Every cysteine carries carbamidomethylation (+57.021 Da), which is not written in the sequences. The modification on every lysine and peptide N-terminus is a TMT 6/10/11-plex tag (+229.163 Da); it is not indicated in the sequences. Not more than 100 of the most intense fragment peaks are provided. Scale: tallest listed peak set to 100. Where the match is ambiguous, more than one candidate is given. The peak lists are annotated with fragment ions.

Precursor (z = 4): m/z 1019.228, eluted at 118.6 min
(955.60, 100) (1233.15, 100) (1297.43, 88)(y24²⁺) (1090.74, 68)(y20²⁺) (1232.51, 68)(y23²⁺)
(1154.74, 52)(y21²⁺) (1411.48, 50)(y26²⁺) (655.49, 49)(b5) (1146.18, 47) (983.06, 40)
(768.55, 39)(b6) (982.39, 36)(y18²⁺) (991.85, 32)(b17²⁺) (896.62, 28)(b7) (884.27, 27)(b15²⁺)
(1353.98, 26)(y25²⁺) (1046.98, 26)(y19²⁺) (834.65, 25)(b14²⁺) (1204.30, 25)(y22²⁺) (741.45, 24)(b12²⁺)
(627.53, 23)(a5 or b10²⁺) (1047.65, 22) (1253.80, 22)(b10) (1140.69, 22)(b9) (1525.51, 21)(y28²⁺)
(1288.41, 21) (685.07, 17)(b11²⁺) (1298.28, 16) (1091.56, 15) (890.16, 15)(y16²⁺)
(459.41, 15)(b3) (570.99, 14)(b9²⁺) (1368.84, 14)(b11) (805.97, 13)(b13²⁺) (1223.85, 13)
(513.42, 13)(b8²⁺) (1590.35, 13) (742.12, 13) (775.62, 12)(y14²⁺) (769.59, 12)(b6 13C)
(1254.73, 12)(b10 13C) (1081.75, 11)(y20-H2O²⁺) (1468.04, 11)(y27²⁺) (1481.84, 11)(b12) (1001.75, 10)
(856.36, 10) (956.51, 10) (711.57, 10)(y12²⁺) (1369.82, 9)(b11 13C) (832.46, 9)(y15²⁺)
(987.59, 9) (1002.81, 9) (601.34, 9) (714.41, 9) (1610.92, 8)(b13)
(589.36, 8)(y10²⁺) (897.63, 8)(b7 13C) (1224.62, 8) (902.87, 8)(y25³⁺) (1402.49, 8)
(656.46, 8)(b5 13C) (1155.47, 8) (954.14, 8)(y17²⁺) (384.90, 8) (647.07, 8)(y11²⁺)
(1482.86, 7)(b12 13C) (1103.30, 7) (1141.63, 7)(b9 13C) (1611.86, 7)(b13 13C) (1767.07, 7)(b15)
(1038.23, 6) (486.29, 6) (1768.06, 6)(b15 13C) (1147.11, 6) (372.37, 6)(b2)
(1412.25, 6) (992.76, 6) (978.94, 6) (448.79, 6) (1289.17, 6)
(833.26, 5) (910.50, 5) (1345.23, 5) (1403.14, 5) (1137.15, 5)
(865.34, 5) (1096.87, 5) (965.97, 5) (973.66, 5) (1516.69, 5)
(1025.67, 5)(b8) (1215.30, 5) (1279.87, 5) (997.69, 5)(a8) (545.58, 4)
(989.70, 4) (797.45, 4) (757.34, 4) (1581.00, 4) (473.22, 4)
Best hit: AASPVLQEDIDIEGVQSEGQDNGAEDSGDTEDELRR (very high, 99%)
Modifications: only the fixed ones; Molecular formula: C162[13C]4H266N47[15N]O71; Calculated mass: 4072.8784 Da; Matched intensity: 62%; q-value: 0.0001; Order not fixed by the main ion series: A1-A2, P4-V5, G23-A24, S27-R36

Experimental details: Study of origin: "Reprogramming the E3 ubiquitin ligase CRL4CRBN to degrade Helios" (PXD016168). The biological material was derived from Homo sapiens. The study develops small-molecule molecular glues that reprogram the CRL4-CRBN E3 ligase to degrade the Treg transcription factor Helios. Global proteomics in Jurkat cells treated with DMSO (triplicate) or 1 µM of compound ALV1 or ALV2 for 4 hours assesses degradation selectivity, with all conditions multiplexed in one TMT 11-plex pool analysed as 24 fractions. Conditions of this sample: run type: fraction series; strain: Jurkat; material: cells; health: T-cell acute lymphoblastic leukemia cell line; time: 4 hours; tmt channels: vehicle (DMSO) x3, ALV1 1 µM, ALV2 1 µM; fraction: 21. Cleaved with trypsin. Which instrument and fragmentation? Orbitrap Fusion Lumos and CID. Fragments were measured at unit resolution, so match them within 0.5 m/z.